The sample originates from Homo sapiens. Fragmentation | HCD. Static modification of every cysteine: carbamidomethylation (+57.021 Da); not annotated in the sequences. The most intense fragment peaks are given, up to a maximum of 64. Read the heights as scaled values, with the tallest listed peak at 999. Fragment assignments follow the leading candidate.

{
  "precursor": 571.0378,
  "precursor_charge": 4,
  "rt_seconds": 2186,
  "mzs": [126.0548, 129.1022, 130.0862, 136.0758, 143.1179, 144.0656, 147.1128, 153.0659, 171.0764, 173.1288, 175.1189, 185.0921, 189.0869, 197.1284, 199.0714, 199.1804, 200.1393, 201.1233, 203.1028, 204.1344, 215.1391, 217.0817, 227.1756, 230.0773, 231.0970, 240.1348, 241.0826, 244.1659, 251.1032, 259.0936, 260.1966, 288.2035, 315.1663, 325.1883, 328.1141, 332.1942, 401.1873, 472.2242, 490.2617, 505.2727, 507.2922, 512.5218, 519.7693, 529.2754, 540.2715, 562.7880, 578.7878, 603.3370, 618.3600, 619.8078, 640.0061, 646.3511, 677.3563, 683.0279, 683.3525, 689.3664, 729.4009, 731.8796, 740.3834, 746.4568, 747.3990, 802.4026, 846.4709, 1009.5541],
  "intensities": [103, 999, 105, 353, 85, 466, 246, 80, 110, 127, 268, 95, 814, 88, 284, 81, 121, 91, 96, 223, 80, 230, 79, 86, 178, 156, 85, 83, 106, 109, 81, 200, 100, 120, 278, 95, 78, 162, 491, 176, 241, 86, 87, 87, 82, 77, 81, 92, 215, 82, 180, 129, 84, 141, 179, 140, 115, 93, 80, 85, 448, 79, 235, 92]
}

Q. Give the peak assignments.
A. 147.1128 y1 | 204.1344 y2 | 332.1942 y3 | 490.2617 y5 | 618.3600 y6 | 747.3990 y7 | 846.4709 y8 | 505.2727 y9^2 | 562.7880 y10^2 | 619.8078 y11^2 | 740.3834 y13^2 | 217.0817 b2 | 802.4026 b7 | 129.1022 y1-H2O | 130.0862 y1-NH3 | 315.1663 y3-NH3 | 729.4009 y7-H2O | 199.0714 b2-H2O | 328.1141 b3-H2O | 189.0869 a2 | 200.1393 internal AK | 203.1028 internal TE-CO | 230.0773 internal ND | 231.0970 internal TE | 241.0826 internal EE-H2O | 259.0936 internal EE | 136.0758 imm. Y

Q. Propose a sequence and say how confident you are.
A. DTEEAKKQINDYVEKGTQGK
Probability correct: 99%
Alternative assignments: none in contention